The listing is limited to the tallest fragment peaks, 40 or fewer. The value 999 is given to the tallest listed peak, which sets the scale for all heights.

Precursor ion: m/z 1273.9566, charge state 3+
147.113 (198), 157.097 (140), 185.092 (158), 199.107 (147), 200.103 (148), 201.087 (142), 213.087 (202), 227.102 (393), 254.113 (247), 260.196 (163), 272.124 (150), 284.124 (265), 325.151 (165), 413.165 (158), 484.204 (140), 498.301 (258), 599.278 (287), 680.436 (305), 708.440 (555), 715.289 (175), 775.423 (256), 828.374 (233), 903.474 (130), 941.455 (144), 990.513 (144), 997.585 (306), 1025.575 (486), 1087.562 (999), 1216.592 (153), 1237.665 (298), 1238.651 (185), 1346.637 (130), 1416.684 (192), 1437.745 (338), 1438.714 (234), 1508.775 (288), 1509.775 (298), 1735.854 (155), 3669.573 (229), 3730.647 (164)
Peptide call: IVERPLPGYPDAEAPEPSSAGAQAAEEPSGAGSEELIK (0.90)
Modified residues: none
Explained intensity: 75%
Source protein: Caveolae-associated protein 1 (CAVIN1, Q6NZI2)
Measured neutral mass: 3818.848 Da
Order not shown by the fragments: I1-R4, P5-L6, P7-Y9, P10-D11, A12-E13, P15-A24, A25-E26, G30-A31, G32-L36
Assignments: 147.11: y1, 157.10: internal PS-CO, 185.09: internal PS, 199.11: internal PE-CO, 200.10: internal AQ, 201.09: internal AE, 213.09: internal PD, 227.10: internal PE, 254.11: internal AEA-H2O, 260.20: y2, 272.12: internal AEA, 284.12: internal PDA, 413.17: internal PDAE, 484.20: internal PDAEA, 498.30: b4, 708.44: b6, 775.42: y7, 903.47: y9, 990.51: y10, 997.59: a9, 1025.58: b9, 1087.56: y11, 1216.59: y12, 1237.67: b11, 1416.68: y14, 1437.75: b13, 1508.78: b14, 1509.78: b14 M+1

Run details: Sample: Homo sapiens. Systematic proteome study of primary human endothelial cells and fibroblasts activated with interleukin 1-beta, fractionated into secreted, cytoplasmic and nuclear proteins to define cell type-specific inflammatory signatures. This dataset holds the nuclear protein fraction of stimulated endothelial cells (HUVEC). Sample conditions: strain: HUVEC (primary human umbilical vein endothelial cells); material: endothelial cells; treatment: interleukin 1-beta; extract: nuclear protein fraction; method: label-free DDA, Q Exactive. How were the ions fragmented? By HCD.